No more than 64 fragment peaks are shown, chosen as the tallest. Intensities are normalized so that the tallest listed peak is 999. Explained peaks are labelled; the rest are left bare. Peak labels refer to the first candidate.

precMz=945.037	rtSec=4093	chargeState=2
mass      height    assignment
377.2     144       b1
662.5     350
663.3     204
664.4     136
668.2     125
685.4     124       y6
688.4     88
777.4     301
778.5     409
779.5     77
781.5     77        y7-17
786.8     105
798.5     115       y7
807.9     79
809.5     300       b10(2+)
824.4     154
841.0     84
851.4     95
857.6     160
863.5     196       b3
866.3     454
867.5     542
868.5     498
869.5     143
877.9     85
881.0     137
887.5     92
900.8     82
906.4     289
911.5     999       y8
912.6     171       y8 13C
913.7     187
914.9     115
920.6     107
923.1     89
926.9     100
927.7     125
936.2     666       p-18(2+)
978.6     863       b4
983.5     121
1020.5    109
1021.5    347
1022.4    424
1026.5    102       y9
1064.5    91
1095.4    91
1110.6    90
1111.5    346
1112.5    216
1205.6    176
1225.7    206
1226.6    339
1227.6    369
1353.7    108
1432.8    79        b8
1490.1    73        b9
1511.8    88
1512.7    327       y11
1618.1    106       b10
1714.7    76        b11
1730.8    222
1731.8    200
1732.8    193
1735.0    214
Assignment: [TMT6plex]-FK[TMT6plex]EDLLNNGQPR [secure, 99%]
Calculated mass: 1888.0572 Da
Intensity explained: 32%
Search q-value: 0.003
Species: Homo sapiens
Residues the ladder does not order: K2-E3

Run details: Derived from Homo sapiens. Recorded for this sample: fraction: 17. Digestion was done with trypsin. Instrument = Orbitrap Fusion Lumos; fragmentation = CID. MS2 resolution: low (0.5 m/z tolerance).